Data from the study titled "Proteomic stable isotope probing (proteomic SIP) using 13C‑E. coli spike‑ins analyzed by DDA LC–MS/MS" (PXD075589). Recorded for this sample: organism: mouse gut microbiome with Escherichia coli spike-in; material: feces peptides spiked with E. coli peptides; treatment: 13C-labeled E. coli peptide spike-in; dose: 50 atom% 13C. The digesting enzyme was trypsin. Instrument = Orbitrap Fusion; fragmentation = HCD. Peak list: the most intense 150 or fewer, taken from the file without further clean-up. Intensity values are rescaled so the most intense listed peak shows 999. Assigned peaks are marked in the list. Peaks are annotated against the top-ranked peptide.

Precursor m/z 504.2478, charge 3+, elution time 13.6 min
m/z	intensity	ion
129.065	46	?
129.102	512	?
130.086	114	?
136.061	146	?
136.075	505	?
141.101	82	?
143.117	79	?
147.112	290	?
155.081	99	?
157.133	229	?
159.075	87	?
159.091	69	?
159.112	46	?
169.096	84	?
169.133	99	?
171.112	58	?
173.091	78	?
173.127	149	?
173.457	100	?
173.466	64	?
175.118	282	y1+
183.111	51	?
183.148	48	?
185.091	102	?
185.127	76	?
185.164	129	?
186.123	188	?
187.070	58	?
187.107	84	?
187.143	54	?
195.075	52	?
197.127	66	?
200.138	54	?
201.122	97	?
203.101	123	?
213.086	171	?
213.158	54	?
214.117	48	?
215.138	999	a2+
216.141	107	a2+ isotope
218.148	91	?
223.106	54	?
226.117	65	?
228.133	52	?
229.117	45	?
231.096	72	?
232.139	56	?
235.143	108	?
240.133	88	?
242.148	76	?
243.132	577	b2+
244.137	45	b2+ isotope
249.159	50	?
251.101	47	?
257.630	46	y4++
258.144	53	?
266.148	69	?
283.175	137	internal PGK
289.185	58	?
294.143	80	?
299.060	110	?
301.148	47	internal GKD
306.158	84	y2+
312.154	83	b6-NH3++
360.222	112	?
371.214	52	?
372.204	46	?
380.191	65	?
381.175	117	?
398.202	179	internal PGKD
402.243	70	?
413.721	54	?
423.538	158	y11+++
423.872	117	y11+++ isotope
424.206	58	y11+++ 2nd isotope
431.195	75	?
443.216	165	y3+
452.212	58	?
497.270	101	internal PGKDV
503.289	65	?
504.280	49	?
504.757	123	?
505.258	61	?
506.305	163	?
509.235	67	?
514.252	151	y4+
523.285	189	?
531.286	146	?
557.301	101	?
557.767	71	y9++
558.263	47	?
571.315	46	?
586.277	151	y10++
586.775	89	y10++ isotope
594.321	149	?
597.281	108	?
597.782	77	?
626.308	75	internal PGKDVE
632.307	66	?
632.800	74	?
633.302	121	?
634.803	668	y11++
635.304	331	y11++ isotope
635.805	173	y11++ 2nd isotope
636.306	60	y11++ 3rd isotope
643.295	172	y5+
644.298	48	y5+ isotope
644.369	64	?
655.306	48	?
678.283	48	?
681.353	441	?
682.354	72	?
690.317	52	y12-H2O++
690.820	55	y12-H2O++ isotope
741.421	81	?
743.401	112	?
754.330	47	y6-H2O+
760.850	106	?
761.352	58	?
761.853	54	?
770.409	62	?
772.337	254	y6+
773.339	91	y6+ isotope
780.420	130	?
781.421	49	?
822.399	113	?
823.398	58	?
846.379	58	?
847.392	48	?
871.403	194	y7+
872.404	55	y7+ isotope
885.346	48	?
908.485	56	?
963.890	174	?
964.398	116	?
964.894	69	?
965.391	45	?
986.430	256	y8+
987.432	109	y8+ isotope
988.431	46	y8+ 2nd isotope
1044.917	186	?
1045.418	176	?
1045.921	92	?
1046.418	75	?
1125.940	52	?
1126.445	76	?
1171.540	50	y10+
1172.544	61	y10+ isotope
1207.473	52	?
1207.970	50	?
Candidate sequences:
- IEPGKDVEEAHMR [99%]
Molecular formula: C63H103N19O22S; Theoretical neutral mass: 1509.7246 Da; Precursor mass error: -2.0 ppm; Explained intensity: 37%; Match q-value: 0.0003; Measured neutral mass: 1509.722 Da
Another precursor seems to contribute: QKQEEEPLEVQR, 3+, precursor 504.92. Ions: 402.243 y3+; 531.286 y4+; 644.369 y5+; 741.421 y6+